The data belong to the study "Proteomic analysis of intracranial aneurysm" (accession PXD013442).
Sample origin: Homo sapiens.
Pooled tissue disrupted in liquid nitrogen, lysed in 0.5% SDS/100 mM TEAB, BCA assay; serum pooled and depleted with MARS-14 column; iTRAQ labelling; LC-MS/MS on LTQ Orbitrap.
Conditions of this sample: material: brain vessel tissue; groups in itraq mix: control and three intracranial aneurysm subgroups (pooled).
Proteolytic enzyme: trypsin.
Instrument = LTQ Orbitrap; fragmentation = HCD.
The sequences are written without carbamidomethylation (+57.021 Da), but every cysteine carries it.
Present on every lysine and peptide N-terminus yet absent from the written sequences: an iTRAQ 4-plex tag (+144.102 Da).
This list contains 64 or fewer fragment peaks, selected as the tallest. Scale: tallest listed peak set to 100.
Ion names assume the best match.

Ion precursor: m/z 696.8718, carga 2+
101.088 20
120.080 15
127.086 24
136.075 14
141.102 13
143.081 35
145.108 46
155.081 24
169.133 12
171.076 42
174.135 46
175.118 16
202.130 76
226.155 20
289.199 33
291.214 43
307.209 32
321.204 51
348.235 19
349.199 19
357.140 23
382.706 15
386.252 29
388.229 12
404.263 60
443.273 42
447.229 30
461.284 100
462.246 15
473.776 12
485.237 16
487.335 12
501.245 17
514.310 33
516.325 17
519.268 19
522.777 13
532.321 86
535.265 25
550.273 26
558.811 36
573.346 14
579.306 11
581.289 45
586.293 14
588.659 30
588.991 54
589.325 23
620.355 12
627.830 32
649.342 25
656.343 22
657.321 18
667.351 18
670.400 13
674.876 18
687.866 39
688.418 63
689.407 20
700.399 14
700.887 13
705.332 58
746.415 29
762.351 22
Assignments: 120.080: immonium F; 145.108: cleaved tag; 174.135: a_1; 202.130: b_1; 291.214: y_1; 321.204: a_2; 349.199: b_2; 357.140: internal-P(+15.99)GAD; 386.252: y_2-H2O; 404.263: y_2; 443.273: y_3-H2O; 461.284: y_3; 462.246: b_3; 514.310: y_4-H2O; 519.268: b_4; 522.777: y_10^2+; 532.321: y_4; 687.866: p-H2O^2+; 688.418: y_6; 705.332: b_6; 762.351: b_7
Putative peptide: GFP(+15.99)GADGVAGP(+15.99)K
Posterior probability: 0.90
Also possible: -
Precursor mass error: +0.1 ppm
Explained intensity: 49%
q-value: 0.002
Source protein: Collagen alpha-1(I) chain (COL1A1, P02452)
Taxon: Homo sapiens
Measured neutral mass: 1391.729 Da
Residues whose order the peaks leave open: A5-D6